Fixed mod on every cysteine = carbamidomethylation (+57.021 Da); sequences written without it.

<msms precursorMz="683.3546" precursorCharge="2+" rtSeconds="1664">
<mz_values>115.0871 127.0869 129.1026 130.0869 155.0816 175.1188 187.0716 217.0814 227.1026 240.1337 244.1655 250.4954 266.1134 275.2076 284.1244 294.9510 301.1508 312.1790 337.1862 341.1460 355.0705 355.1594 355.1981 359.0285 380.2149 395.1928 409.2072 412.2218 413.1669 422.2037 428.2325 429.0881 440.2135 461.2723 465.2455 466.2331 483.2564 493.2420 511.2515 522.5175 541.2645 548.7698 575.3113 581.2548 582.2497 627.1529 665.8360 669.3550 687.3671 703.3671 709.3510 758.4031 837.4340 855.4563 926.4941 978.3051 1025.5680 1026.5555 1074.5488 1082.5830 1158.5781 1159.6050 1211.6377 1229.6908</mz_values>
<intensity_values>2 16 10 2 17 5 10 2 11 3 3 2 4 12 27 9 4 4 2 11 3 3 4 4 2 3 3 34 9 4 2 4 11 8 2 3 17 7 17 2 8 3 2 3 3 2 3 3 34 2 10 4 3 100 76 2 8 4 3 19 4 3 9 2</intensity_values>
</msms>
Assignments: 275.21 y2 +KK, 461.27 y4 +GE, 687.37 y6 +PE, 758.40 y7 +A, 855.46 y8 +P, 428.23 y8++, 926.49 y9 +A, 1025.57 y10 +V, 1082.58 y11 +G, 1211.64 y12 +E, 155.08 b2 +GP, 284.12 b3 +E, 341.15 b4 +G, 440.21 b5 +V, 511.25 b6 +A, 129.10 y1-H2O, 130.09 y1-NH3, 669.36 y6-H2O, 266.11 b3-H2O, 422.20 b5-H2O, 493.24 b6-H2O, 127.09 a2, 412.22 a5, 483.26 a6, 187.07 EG internal, 227.10 PE internal, 240.13 APA internal, 337.19 APAP internal, 355.16 APEG internal, 395.19 PAPE internal, 413.17 PEGE internal, 541.26 PEGEK internal, 581.25 PAPEGE internal
Assignment: GPEGVAPAPEGEKK, 99%
Modifications: none | Molecular formula: C59H96N16O21 | Monoisotopic mass: 1364.6936 Da | Protein match: Hypoxia up-regulated protein 1 (HYOU1, Q9Y4L1) | Protein positions: 673-686 | Species: Homo sapiens | Precursor neutral mass: 1364.695 Da | Residues the ladder does not order: G1-P2, P9-E10, G11-E12

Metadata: Sample species: Homo sapiens. Method used for fragmentation: HCD.